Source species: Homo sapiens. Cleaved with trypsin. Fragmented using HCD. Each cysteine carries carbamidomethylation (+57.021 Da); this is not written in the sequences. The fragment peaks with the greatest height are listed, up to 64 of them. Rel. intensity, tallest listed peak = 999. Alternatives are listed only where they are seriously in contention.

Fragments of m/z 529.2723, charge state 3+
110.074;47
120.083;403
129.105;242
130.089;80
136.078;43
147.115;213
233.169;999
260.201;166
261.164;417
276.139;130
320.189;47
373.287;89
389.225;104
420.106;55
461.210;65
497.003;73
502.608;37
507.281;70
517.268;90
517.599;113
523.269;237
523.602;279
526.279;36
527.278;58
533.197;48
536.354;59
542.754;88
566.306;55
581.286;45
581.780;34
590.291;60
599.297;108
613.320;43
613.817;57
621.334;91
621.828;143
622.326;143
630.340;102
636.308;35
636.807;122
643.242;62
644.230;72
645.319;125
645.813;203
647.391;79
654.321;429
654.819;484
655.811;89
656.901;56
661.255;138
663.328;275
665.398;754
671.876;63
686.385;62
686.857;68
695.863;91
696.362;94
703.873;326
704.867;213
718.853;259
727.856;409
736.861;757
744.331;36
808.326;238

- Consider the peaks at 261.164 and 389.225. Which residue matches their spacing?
  Difference 128.061, in line with glutamine (Q) (residue mass 128.059).

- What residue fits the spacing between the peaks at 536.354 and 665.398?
  The step is 129.044; glutamate (E) has residue mass 129.043 and matches it.

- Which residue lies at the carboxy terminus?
  K, lysine.

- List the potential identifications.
  LFQLQMCEYLIK
Estimated probability: 0.90
Other contenders: n/a

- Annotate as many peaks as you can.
  120.083: immonium F
129.105: y(1)-H2O
130.089: y(1)-NH3
136.078: immonium Y
147.115: y(1)
233.169: a(2)
260.201: y(2)
261.164: b(2)
276.139: int. FQ
373.287: y(3)
389.225: b(3)
536.354: y(4)
647.391: y(5)-H2O
665.398: y(5)

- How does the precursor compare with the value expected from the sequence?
  The calculated m/z equals 529.2754; accordingly, the error equals -5.9 ppm.

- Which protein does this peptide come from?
  Arf-GAP with SH3 domain, ANK repeat and PH domain-containing protein 1 (ASAP1, Q9ULH1), residues 213 to 224.